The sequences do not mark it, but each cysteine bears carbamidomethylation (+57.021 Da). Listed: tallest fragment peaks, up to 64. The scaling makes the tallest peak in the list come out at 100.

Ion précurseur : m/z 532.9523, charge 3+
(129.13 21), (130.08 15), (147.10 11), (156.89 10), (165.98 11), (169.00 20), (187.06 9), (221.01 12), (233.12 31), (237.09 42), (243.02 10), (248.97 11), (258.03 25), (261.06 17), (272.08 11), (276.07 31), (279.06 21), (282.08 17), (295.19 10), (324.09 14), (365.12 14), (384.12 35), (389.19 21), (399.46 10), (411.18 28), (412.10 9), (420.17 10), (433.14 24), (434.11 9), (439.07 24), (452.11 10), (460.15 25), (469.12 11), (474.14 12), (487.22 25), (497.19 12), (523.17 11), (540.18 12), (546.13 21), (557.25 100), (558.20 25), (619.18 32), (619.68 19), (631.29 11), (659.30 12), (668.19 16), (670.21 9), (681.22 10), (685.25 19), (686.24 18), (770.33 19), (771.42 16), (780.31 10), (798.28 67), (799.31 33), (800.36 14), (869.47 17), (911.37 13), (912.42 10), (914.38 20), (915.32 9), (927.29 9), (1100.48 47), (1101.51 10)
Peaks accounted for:
y1 147.10
y2 276.07
y3 389.19
y4 460.15
y5 557.25
y5++ 279.06
y8 914.38
y9 1100.48
y10++ 619.18
b2 261.06
b4 497.19
b6 798.28
b7 911.37
y2-H2O 258.03
y5-NH3 540.18
b2-H2O 243.02
b6-H2O 780.31
a2 233.12
y5 isotope 558.20
y8 isotope 915.32
y9 isotope 1101.51
Match: LFVHWDIEPALEK - very strong
Modifications: none
Elemental formula: C77H113N17O20
Calculated mass: 1595.8348 Da
Error: +0.2 ppm
Backbone bonds with an ion: 11 of 12
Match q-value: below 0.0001

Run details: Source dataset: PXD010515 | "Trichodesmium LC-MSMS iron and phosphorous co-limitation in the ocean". The specimen is from Trichodesmium erythraeum IMS101. Digestion enzyme: trypsin. MS used: Orbitrap Fusion. Fragment masses are of low resolution, good to about 0.5 m/z.